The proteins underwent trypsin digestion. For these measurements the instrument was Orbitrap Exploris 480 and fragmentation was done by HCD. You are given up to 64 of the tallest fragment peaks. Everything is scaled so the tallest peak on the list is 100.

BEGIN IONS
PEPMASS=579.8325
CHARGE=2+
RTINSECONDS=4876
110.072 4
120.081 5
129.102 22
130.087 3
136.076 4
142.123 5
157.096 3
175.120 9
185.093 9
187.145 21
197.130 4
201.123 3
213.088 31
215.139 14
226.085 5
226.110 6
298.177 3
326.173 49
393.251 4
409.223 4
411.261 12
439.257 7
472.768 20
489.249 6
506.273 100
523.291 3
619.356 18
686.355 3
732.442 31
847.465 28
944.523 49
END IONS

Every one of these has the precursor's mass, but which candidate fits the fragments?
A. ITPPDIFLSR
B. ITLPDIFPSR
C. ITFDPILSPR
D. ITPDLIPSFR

D (ITPDLIPSFR). Per candidate, the matched b and y ions number 6 for A, 7 for B, 5 for C and 10 for D.

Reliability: near certain
Assignments: 175.120: y1 +R | 409.223: y3 +SF | 506.273: y4 +P | 619.356: y5 +I | 732.442: y6 +L | 847.465: y7 +D | 944.523: y8 +P | 472.768: y8++ | 523.291: y9++ +T | 215.139: b2 +IT | 489.249: y4-NH3 | 197.130: b2-H2O | 187.145: a2 | 157.096: int. PS-CO | 185.093: int. PS | 213.088: int. PD | 298.177: int. IPS | 326.173: int. PDL | 411.261: int. LIPS | 439.257: int. PDLI | 120.081: imm F